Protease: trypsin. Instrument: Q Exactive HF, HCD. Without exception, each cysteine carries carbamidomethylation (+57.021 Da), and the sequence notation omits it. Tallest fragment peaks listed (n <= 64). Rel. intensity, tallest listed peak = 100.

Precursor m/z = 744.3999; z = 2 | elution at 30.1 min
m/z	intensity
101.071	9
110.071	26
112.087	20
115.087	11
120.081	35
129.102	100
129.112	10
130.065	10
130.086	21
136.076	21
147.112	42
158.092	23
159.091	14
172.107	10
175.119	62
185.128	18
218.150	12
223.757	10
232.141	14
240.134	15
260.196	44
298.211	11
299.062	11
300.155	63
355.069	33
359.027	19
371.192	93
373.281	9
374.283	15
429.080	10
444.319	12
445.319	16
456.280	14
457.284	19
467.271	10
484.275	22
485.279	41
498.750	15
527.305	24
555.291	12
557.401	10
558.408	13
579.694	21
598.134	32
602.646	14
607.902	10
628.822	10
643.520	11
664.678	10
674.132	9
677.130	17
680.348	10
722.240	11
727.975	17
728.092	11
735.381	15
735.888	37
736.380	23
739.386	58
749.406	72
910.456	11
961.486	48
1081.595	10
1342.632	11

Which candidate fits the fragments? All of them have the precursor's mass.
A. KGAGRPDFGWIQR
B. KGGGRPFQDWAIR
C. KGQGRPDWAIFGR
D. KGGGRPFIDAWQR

KGQGRPDWAIFGR, option C. The b and y ion matches total 2 for A, 2 for B, 10 for C and 2 for D.

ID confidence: almost certain, 98%
Identified fragments: y6 (749.406) | y1 (175.119) | b7 (739.386) | y8 (961.486) | precursor-NH3^2 (735.888) | F immonium (120.081) | b5 (527.305) | y1-NH3 (158.092) | R-NH3 immonium (112.087) | precursor-H2O^2 (735.381) | b9^2 (498.750) | y2 (232.141) | W immonium (159.091) | b10^2 (555.291) | b11^2 (628.822) | R immonium (129.112) | y12^2 (680.348) | Q immonium (101.071)